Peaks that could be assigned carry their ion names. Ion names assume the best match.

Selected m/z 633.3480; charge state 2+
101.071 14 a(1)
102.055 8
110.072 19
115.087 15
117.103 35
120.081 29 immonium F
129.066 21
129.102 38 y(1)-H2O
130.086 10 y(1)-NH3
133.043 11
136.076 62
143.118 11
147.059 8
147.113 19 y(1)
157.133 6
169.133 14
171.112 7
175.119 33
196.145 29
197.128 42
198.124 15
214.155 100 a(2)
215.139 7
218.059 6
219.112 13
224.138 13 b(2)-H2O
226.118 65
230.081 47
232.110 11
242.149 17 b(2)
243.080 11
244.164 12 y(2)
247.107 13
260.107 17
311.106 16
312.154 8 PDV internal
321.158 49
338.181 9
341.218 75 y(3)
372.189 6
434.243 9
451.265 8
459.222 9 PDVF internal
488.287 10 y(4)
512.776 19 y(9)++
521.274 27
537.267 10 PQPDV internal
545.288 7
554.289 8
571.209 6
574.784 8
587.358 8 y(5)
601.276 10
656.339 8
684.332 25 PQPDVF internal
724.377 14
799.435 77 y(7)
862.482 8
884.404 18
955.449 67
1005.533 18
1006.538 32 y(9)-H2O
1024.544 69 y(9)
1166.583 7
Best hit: QIPQPDVFPPK
Estimated confidence: near certain, 99%
Error: -0.1 ppm
Explained intensity: 42%
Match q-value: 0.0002
From protein: Plasma membrane calcium-transporting ATPase 4 (Atp2b4, Q6Q477)
Protein positions: 490-500
Protein's organism: Mus musculus
Order not shown by the fragments: Q1-I2, P3-Q4, P5-D6

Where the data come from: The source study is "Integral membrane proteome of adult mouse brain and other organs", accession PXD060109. The sample was obtained from Mus musculus. Experimental condition: genotype: wild type; material: forebrain; extract: integral membrane fraction (carbonate-extracted); time: adult. The peptides come from proteins digested with trypsin.